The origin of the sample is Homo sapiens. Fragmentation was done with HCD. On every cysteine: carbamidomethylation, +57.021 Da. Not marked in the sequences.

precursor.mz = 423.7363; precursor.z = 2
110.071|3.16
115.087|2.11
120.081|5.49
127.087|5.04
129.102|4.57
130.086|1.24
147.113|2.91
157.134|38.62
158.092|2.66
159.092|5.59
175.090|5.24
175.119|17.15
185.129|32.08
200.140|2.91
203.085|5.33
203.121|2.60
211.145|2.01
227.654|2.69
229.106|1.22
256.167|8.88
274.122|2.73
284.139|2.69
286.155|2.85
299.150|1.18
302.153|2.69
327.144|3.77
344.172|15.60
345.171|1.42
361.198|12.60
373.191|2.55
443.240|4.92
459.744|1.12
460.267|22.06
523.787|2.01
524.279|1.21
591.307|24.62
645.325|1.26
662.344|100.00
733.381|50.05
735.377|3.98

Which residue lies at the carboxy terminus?
Arginine (R).

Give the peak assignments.
mz,ion
175.119,y(1) +R
361.198,y(2) +W
460.267,y(3) +V
591.307,y(4) +M
662.344,y(5) +A
733.381,y(6) +A
185.129,b(2) +LA
256.167,b(3) +A
158.092,y(1)-NH3
344.172,y(2)-NH3
443.240,y(3)-NH3
157.134,a(2)
175.090,AM-CO internal
203.085,AM internal
274.122,AAM internal
286.155,VW internal
302.153,AMV internal
373.191,AAMV internal
159.092,immonium W

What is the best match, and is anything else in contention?
LAAMVWR
Probability: 0.99

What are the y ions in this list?
y1, y2, y3, y4, y5 and y6.

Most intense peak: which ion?
The ion y(5) gives the peak at m/z 662.344; it corresponds to the last 5 residues (AMVWR), charge 1+.